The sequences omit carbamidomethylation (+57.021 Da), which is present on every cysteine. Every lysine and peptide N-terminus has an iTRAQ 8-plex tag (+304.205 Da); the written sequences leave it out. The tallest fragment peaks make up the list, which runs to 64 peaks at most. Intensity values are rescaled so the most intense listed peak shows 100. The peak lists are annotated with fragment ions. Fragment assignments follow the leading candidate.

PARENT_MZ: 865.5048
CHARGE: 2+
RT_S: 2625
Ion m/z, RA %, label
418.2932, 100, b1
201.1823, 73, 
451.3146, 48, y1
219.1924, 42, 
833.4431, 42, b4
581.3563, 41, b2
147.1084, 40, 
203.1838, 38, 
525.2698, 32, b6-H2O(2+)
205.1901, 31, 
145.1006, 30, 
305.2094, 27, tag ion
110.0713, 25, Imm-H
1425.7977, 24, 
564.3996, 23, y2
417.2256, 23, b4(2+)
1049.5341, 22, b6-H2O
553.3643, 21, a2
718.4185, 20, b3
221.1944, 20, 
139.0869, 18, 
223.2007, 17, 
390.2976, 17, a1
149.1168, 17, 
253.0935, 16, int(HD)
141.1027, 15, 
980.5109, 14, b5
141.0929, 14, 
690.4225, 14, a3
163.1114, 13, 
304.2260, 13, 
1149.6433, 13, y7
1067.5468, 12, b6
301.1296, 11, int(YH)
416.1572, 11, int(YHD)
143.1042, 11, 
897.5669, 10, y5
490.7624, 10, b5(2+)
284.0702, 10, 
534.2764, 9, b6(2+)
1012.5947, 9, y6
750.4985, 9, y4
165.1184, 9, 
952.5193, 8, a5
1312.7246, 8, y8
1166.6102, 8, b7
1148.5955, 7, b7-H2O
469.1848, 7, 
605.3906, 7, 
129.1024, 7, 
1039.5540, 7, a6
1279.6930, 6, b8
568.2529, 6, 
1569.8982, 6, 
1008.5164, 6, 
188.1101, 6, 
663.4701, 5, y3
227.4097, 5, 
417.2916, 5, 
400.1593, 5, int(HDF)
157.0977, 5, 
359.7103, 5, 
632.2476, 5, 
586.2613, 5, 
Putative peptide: LYHDFSVLK (prob. 99%)
Mods: only the fixed ones; Chemical formula: C68[13C]14H128N18[15N]2O20; Precursor mass error: -4.3 ppm; Matched intensity: 56%; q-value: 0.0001; Precursor neutral mass: 1728.995 Da

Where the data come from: Taxonomy: Capra hircus. Sample conditions: strain: Anhui white goat; material: ovary; itraq mix: prepubertal and pubertal ovaries. Peptides were generated by digestion with trypsin. MS/MS acquired on Q Exactive HF.